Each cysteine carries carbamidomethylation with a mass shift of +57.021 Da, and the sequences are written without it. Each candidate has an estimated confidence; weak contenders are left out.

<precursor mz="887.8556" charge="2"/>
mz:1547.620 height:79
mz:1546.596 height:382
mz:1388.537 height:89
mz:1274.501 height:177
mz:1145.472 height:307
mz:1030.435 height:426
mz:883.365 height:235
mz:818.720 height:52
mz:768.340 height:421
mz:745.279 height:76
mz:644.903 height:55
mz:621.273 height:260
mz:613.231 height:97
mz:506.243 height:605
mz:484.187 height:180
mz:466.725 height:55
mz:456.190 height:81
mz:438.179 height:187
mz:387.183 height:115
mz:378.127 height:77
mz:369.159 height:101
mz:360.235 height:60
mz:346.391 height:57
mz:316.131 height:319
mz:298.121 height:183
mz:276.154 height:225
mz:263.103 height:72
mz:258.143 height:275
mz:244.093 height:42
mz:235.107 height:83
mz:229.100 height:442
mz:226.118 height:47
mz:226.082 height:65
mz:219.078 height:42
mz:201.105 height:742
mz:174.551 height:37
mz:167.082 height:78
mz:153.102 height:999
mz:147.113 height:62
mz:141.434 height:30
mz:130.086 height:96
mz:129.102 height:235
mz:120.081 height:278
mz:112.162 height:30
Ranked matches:
1. PMSANEDFDFDTEEK (99%)
Molecular formula: C75H107N17O31S
Intensity explained: 78%
Bond coverage: 12 of 14
Protein: Putative ankyrin repeat domain-containing protein 26-like protein (ANKRD26P1, Q6NSI1)
Position in protein: 278-292
Order taken from the database: P1-M2, T12-E13
What each peak is:
m/z 120.081: Imm-F
m/z 129.102: y1-H2O
m/z 130.086: y1-NH3
m/z 147.113: y1
m/z 201.105: a2
m/z 219.078: int. MS
m/z 226.082: int. NE-H2O
m/z 229.100: b2
m/z 235.107: int. DF-CO
m/z 244.093: int. NE
m/z 258.143: y2-H2O
m/z 263.103: int. DF
m/z 276.154: y2
m/z 298.121: b3-H2O
m/z 316.131: b3
m/z 369.159: b4-H2O
m/z 378.127: int. DFD
m/z 387.183: y3-H2O
m/z 484.187: b5-NH3
m/z 506.243: y4
m/z 613.231: b6-NH3
m/z 621.273: y5
m/z 745.279: b7
m/z 768.340: y6
m/z 883.365: y7
m/z 1030.435: y8
m/z 1145.472: y9
m/z 1274.501: y10
m/z 1388.537: y11
m/z 1546.596: y13

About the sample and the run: Origin (species): Homo sapiens. enzyme=trypsin. Fragmentation used: HCD.